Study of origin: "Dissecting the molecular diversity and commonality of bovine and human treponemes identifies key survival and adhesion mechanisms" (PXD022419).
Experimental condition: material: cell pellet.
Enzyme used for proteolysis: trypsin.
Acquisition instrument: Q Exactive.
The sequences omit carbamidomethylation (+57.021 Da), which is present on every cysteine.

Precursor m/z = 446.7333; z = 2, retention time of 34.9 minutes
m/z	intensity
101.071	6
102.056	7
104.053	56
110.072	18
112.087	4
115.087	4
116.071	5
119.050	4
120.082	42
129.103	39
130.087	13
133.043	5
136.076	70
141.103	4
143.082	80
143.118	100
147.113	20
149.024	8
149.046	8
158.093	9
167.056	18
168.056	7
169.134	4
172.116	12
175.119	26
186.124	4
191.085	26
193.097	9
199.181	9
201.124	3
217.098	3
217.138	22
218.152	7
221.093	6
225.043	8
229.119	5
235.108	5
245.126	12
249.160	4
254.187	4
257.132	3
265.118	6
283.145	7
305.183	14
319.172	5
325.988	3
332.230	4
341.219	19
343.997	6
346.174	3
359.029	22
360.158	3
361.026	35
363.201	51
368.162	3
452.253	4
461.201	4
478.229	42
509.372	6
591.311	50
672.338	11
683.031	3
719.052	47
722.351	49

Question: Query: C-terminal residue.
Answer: Arginine, R.

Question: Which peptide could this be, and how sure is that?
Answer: GIMLDTSR, 99%

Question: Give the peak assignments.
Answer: 175.12 (y1); 363.20 (y3); 478.23 (y4); 591.31 (y5); 722.35 (y6); 158.09 (y1-NH3); 245.13 (y2-NH3); 346.17 (y3-NH3); 461.20 (y4-NH3); 143.12 (a2); 360.16 (int(MLD)); 104.05 (immonium M); 112.09 (immonium R-NH3)

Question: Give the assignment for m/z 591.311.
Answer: m/z 591.311 represents y5, namely the last 5 residues (LDTSR), charge 1+.

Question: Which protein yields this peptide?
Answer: beta-N-acetylhexosaminidase (FUT82_07365, A0A0B7GSA8, Treponema phagedenis), residues 152 to 159.

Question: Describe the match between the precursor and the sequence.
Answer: +4.1 ppm, based on a calculated m/z of 446.7315.